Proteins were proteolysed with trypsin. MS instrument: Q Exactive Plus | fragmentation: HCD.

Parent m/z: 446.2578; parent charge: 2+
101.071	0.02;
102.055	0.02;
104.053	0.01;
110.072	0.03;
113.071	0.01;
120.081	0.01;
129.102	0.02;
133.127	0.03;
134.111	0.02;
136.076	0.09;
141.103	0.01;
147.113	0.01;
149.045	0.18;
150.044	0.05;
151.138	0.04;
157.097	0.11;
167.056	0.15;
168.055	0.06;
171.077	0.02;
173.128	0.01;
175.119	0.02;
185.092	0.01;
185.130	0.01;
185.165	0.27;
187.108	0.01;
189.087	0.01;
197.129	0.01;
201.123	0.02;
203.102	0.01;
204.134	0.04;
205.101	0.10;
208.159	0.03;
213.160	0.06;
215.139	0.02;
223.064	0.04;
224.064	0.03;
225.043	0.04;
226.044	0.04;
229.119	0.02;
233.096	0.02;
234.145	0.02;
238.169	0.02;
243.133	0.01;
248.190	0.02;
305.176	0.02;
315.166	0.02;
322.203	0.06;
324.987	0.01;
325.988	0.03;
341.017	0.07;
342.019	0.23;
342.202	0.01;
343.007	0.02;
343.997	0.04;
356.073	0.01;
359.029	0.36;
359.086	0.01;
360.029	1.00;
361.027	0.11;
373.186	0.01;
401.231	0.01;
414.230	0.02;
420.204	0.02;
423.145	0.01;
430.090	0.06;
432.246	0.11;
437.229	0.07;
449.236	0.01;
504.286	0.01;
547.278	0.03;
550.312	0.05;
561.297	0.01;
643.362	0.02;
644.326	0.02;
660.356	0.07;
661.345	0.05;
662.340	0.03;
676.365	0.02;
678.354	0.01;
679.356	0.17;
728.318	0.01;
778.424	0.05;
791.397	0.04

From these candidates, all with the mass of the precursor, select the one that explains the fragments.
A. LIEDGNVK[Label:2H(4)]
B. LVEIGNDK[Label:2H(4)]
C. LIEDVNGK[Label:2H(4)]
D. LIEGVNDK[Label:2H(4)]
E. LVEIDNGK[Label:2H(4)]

Answer: E (LVEIDNGK[Label:2H(4)]). Matching the b and y ions to the spectrum gives 2 for A, 7 for B, 4 for C, 2 for D and 9 for E.

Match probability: 99%
Peaks accounted for: a2+ at 185.165, y6+ at 679.356, y4+ at 437.229, b2+ at 213.160, y3+ at 322.203, y5+ at 550.312, y7+ at 778.424, y6-H2O+ at 661.345, y1+ at 151.138, y1-H2O+ at 133.127, y2+ at 208.159, y4-NH3+ at 420.204, imm E at 102.055, y3-NH3+ at 305.176, y1-NH3+ at 134.111, b3+ at 342.202